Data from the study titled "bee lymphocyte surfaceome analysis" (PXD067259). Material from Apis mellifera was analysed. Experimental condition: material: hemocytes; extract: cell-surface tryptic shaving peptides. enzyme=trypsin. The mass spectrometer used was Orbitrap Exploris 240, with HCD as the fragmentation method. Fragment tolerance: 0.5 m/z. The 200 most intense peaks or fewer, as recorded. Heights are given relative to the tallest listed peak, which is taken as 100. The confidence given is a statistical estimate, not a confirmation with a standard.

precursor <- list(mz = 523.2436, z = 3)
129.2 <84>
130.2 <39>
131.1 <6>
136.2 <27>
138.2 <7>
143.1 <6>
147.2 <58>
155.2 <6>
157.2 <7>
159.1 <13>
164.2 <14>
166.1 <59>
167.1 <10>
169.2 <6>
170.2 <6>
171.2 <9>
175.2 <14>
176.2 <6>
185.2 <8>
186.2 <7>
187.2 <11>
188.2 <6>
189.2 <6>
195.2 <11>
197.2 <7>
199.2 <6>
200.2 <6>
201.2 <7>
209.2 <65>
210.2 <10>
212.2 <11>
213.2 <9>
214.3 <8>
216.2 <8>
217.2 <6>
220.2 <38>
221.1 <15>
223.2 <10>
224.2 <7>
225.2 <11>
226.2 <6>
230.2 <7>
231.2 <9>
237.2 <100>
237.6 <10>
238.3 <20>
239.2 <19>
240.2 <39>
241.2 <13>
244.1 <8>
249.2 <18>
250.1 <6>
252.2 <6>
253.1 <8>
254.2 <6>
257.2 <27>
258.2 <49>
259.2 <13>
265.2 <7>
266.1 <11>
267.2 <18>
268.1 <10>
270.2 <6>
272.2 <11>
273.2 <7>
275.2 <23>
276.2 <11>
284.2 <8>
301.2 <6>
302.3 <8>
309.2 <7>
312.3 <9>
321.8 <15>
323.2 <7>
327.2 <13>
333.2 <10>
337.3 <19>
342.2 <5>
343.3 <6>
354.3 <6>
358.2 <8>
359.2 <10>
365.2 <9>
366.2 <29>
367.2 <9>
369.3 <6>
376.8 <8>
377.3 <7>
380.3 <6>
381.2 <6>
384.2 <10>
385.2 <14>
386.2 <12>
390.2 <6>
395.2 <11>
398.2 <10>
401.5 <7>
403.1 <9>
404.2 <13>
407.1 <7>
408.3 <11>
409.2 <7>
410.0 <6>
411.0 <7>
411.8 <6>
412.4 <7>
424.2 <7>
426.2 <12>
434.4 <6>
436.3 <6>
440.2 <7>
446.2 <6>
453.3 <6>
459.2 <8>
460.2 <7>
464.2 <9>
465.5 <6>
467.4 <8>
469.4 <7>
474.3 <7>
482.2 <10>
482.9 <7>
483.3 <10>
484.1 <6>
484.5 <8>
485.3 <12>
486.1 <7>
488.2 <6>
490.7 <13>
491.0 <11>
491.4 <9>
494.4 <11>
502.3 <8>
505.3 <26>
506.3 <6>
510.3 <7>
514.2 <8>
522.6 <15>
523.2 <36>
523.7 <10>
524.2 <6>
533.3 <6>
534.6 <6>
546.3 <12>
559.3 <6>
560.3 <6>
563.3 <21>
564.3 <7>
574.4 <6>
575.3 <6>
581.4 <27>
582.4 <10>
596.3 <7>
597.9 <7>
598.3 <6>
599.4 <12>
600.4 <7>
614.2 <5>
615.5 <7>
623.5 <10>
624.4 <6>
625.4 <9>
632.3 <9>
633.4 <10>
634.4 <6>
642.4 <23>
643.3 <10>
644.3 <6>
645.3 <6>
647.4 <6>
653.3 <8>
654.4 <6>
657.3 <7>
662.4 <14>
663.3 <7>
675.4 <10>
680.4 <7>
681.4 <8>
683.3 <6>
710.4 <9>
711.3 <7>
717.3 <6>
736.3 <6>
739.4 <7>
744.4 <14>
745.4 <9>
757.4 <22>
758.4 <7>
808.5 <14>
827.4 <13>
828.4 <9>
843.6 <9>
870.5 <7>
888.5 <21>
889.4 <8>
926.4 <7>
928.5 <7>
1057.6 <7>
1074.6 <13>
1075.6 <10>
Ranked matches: {"VHEQSVMDHTEQK": "99%"}
Molecular formula: C64H102N20O24S
Precursor mass error: -0.4 ppm
Intensity explained: 29%
Cleavages seen: 11 of 12
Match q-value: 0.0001
Source protein: hydroxyacylglutathione hydrolase (LOC552568, A0A7M7IIU4)
Protein positions: 532-544
Protein's organism: Apis mellifera
Residues whose order the peaks leave open: V1-H2
Identified fragments:
- 129.2: y1-H2O
- 147.2: y1
- 209.2: a2
- 237.2: b2
- 257.2: y2-H2O
- 258.2: y2-NH3
- 275.2: y2
- 366.2: b3
- 367.2: b3 M+1
- 404.2: y3
- 494.4: b4 or y8++
- 505.3: y4
- 506.3: y4 M+1
- 563.3: b5-H2O
- 581.4: b5
- 582.4: b5 M+1
- 625.4: y5-NH3
- 642.4: y5
- 643.3: y5 M+1
- 680.4: b6
- 757.4: y6
- 758.4: y6 M+1
- 888.5: y7
- 889.4: y7 M+1
- 926.4: b8
- 1074.6: y9
- 1075.6: y9 M+1